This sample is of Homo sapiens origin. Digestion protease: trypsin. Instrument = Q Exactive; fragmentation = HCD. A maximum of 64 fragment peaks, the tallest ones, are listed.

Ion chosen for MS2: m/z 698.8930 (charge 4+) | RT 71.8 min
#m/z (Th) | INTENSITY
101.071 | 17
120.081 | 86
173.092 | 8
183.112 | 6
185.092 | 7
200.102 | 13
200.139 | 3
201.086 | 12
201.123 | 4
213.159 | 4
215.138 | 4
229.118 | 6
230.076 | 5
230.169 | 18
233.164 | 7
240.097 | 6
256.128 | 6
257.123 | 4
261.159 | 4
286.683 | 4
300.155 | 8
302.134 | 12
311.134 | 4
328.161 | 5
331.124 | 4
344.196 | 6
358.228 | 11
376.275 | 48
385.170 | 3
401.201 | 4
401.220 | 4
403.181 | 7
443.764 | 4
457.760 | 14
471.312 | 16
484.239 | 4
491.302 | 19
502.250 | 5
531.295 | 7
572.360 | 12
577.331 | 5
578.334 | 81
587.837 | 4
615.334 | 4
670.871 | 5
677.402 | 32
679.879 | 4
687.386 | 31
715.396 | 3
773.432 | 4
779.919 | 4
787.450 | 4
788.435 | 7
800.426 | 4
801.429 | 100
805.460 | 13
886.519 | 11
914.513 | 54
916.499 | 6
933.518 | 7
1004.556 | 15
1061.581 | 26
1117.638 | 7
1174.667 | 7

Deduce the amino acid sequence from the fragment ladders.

The precursor at m/z 698.8930, charge 4+, has a neutral mass of 2791.543 Da.

y ladder, read from the C-terminal end, beginning with water plus a proton (19.018):
y1 376.275: +357.257 = K(+229.16)
y2 491.302: +115.027 = D
y3 578.334: +87.032 = S
y4 677.402: +99.068 = V
y5 805.460: +128.058 = Q
y6 933.518: +128.058 = Q
y7 1004.556: +71.038 = A
y8 1117.638: +113.082 = L/I
How far from the last y ion to MH+? 1674.91 = an unresolved gap

Stepping through the b ions from the N-terminus, beginning from a proton (1.007):
b1 358.228: +357.221 = Q with the terminal +229.16
b2 471.312: +113.084 = L/I
b3 572.360: +101.048 = T
b4 687.386: +115.026 = D
b5 801.429: +114.043 = N
b6 914.513: +113.084 = L/I
b7 1061.581: +147.068 = F
b8 1174.667: +113.086 = L/I

From b 1174.667, y 1117.638 and the neutral mass: 501.25 = an unresolved gap

So far the sequence reads (+229.16)-QLTDNLFL<gap 501.25>LAQQVSDK(+229.16), with masses in place of the unread parts. Read L as L or I.

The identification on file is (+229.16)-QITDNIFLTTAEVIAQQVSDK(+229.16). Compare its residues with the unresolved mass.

TTAEV weighs 501.243, for the gap of 501.25.
Peptide mass: 2791.537 Da (calculated).

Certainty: 0.99
Peak annotations:
immonium Q	101.071
immonium F	120.081
internal TA	173.092
internal AQ	200.102
internal AE	201.086
internal EV-CO	201.123
internal VI	213.159
internal IT	215.138
internal EV	229.118
internal DN	230.076
intact tag	230.169
internal IF-CO	233.164
internal QQ	257.123
internal IF	261.159
internal AEV	300.155
internal TAE	302.134
internal AQQ	328.161
internal TDN	331.124
b(1)	358.228
y(1)	376.275
internal TAEV	401.201
internal TTAE	403.181
b(2)	471.312
y(2)	491.302
b(3)	572.360
y(3)	578.334
y(4)	677.402
b(4)	687.386
a(5)	773.432
y(5)-H2O	787.450
y(5)-NH3	788.435
b(5)	801.429
y(5)	805.460
a(6)	886.519
b(6)	914.513
y(6)-NH3	916.499
y(6)	933.518
y(7)	1004.556
b(7)	1061.581
y(8)	1117.638
b(8)	1174.667